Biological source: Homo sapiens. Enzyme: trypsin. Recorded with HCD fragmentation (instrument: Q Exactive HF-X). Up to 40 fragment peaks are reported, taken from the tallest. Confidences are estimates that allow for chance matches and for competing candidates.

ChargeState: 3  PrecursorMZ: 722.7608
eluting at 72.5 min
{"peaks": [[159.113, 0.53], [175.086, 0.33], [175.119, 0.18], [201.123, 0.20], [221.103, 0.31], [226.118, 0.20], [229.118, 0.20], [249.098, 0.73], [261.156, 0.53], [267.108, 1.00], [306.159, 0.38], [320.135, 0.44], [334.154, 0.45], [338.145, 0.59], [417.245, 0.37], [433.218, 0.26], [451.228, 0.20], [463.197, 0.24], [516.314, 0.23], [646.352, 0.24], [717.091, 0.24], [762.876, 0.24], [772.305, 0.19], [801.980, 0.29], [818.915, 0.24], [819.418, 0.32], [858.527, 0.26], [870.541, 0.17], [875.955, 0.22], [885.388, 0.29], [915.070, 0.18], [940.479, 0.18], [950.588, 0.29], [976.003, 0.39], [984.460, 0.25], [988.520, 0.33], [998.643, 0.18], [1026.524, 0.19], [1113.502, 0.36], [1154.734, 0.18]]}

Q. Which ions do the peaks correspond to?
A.
y(2) 261.156
y(4) 417.245
y(5) 516.314
y(8) 870.541
y(9) 998.643
y(11) 1154.734
y(15)++ 801.980
y(16)++ 858.527
y(17)++ 915.070
y(18)++ 950.588
b(2) 267.108
b(3) 338.145
b(4) 451.228
b(4)++ 226.118
b(2)-H2O 249.098
b(3)-H2O 320.135
b(4)-H2O 433.218
precursor-NH3+++ 717.091

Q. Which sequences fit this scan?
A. {"EHALLAYTLGVKQLIVGVNK": "confident"}

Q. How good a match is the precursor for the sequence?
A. The m/z should be 722.7597 in theory, so the error is +1.5 ppm.

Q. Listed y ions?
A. y2, y4, y5, y8, y9, y11, y15, y16, y17 and y18.